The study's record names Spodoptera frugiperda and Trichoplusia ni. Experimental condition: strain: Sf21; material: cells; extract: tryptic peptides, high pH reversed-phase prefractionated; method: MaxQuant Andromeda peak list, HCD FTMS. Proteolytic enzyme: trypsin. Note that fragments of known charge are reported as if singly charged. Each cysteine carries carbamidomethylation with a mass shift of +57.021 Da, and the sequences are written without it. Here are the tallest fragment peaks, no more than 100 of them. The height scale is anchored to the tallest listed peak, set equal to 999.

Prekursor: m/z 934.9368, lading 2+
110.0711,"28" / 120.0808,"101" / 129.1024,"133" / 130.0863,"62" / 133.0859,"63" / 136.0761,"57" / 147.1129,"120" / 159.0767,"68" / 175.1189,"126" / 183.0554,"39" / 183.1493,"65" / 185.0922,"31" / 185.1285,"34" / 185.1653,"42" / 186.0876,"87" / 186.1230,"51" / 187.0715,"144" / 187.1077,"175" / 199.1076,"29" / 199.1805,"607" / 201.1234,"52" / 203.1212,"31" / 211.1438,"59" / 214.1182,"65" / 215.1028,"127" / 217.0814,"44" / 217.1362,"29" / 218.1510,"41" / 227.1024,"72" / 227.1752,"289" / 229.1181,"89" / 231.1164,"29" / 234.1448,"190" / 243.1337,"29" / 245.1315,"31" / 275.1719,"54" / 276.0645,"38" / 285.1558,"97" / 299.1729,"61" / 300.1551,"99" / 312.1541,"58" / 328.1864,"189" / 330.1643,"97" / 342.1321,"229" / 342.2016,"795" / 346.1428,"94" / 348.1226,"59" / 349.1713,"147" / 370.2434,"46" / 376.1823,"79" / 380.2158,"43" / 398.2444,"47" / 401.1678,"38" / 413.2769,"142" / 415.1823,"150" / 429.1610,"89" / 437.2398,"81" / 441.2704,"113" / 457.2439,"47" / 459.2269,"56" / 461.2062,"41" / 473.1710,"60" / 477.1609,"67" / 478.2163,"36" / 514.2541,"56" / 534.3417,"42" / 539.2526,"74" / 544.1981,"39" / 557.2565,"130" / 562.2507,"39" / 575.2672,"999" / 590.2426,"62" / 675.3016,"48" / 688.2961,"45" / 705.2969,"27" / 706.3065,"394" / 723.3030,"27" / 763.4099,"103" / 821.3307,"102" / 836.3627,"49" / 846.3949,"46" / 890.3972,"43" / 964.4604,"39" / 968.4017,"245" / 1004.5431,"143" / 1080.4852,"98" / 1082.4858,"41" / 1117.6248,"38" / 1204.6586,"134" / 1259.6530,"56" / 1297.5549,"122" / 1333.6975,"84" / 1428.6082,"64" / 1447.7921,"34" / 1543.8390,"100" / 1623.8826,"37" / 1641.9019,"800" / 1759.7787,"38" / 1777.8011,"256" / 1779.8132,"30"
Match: IIDVMSEIFDMPEDSK (prob. 99%)
Modifications: none; Chemical formula: C81H129N17O29S2; Monoisotopic mass: 1867.8584 Da; Matched intensity: 59%; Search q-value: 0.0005; Stretches of unproven order: S6-I8
Fragment annotation:
* 147.1129 = y1
* 234.1448 = y2
* 349.1713 = y3
* 478.2163 = y4
* 575.2672 = y5
* 706.3065 = y6
* 821.3307 = y7
* 968.4017 = y8
* 1297.5549 = y11
* 1428.6082 = y12
* 227.1752 = b2
* 342.2016 = b3
* 441.2704 = b4
* 129.1024 = y1-H2O
* 130.0863 = y1-NH3
* 557.2565 = y5-H2O
* 688.2961 = y6-H2O
* 199.1805 = a2
* 413.2769 = a4
* 187.1077 = DV-CO internal
* 199.1076 = PE-CO internal
* 201.1234 = ID-CO internal
* 203.1212 = VM-CO internal
* 215.1028 = DV internal
* 217.0814 = SE internal
* 227.1024 = PE internal
* 229.1181 = ID internal
* 231.1164 = VM internal
* 243.1337 = EI internal
* 312.1541 = SEI-H2O internal
* 328.1864 = IDV internal
* 330.1643 = SEI internal
* 342.1321 = PED internal
* 346.1428 = DVM internal
* 348.1226 = MSE internal
* 429.1610 = PEDS internal
* 459.2269 = IDVM internal
* 461.2062 = MSEI internal
* 473.1710 = DMPE internal
* 120.0808 = F immonium